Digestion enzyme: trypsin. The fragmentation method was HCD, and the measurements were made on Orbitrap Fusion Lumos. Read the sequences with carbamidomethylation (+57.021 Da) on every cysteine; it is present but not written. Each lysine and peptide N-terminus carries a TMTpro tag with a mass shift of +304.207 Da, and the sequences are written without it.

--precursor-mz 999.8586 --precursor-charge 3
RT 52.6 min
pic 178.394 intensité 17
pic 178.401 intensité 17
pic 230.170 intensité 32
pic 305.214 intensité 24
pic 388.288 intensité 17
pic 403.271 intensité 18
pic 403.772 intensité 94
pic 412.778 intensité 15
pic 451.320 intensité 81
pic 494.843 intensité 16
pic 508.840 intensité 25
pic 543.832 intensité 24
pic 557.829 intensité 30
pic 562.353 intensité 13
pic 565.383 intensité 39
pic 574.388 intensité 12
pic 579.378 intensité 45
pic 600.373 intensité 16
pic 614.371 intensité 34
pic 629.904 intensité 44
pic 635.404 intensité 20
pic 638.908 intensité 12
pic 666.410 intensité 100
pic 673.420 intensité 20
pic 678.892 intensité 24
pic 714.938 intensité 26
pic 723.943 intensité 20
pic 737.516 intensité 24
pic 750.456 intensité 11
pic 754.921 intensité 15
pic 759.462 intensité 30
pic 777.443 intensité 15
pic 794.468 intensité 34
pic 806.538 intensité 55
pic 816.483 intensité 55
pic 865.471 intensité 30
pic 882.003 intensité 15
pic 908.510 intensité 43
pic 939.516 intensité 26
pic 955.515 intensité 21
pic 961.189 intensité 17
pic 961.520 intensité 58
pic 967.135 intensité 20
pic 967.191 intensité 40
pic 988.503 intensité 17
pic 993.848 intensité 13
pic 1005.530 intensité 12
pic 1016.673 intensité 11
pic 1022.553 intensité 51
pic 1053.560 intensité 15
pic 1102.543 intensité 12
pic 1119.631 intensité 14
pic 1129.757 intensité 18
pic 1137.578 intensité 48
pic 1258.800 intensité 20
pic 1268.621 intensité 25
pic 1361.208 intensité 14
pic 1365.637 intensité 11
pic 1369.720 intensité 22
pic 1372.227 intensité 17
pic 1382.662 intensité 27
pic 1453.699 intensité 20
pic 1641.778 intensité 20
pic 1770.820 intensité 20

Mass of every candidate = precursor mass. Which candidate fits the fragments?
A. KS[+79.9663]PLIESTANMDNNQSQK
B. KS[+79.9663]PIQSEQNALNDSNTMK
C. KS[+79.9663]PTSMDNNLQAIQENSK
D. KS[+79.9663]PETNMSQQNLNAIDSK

Answer: A
Count the b and y ions that match: 19 for A, 3 for B, 3 for C and 2 for D.

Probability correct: 99%
Annotation:
| m/z | ion |
|---|---|
| 305.214 | cleaved tag |
| 403.772 | b2-H3PO4(2+) |
| 451.320 | y1 |
| 508.840 | b4-H3PO4(2+) |
| 557.829 | b4(2+) |
| 562.353 | y2-NH3 |
| 565.383 | b5-H3PO4(2+) |
| 579.378 | y2 |
| 614.371 | b5(2+) |
| 629.904 | b6-H3PO4(2+) |
| 666.410 | y3 |
| 673.420 | b7-H3PO4(2+) |
| 678.892 | b6(2+) |
| 723.943 | b8-H3PO4(2+) |
| 737.516 | b1 |
| 759.462 | b9-H3PO4(2+) |
| 777.443 | y4-NH3 |
| 794.468 | y4 |
| 806.538 | b2-H3PO4 |
| 816.483 | b10-H3PO4(2+) |
| 865.471 | b10(2+) |
| 882.003 | b11-H3PO4(2+) |
| 908.510 | y5 |
| 939.516 | b12-H3PO4(2+) |
| 967.191 | prec-H3PO4(3+) |
| 988.503 | b12(2+) |
| 993.848 | prec-H2O(3+) |
| 1005.530 | y6-NH3 |
| 1016.673 | b4-H3PO4 |
| 1022.553 | y6 |
| 1053.560 | b14-H3PO4(2+) |
| 1102.543 | b14(2+) |
| 1129.757 | b5-H3PO4 |
| 1137.578 | y7 |
| 1258.800 | b6-H3PO4 |
| 1268.621 | y8 |
| 1365.637 | y9-NH3 |
| 1382.662 | y9 |
| 1453.699 | y10 |
| 1641.778 | y12 |
| 1770.820 | y13 |